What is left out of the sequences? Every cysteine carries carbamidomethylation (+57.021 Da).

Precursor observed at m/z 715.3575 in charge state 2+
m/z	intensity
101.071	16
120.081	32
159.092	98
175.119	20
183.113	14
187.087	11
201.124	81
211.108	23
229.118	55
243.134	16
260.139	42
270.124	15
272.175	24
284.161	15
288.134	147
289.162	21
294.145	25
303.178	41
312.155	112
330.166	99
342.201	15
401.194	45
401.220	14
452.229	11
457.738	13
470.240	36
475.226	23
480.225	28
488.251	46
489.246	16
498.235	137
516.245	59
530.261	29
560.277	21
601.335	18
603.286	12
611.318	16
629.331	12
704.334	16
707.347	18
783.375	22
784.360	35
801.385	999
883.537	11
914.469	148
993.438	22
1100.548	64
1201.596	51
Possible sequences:
* EVTWIPTQGENR (prob. 99%)
Modified residues: none; Chemical formula: C62H96N18O21; Monoisotopic mass: 1428.6997 Da; Bond coverage: 9 of 11; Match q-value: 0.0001; Protein: Isoleucine--tRNA ligase (ileS, P73505); Taxon: Synechocystis sp.
Peak identities: y1 +R at 175.119; y2 +N at 289.162; y4 +GE at 475.226; y5 +Q at 603.286; y6 +T at 704.334; y7 +P at 801.385; y7^2 at 401.194; y8 +I at 914.469; y8^2 at 457.738; y9 +W at 1100.548; y10 +T at 1201.596; b2 +EV at 229.118; b3 +T at 330.166; b4 +W at 516.245; b5 +I at 629.331; y7-18 at 783.375; y7-17 at 784.360; b2-18 at 211.108; b3-18 at 312.155; b4-18 at 498.235; b5-18 at 611.318; a2 at 201.124; a4 at 488.251; a5 at 601.335; TW-28 internal at 260.139; TW-18 internal at 270.124; TW internal at 288.134; TWI internal at 401.220; immonium Q at 101.071; immonium W at 159.092

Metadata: Organism of origin: Synechocystis sp. PCC 6803 substr. GT-I. Conditions of this sample: strain: PCC 6803 substrain GT-I; material: cells; medium: BG-11; setting: turbidostat photobioreactor, artificial day-night light regime, 7% CO2. Protease: trypsin. Which instrument and fragmentation? Q Exactive HF and HCD.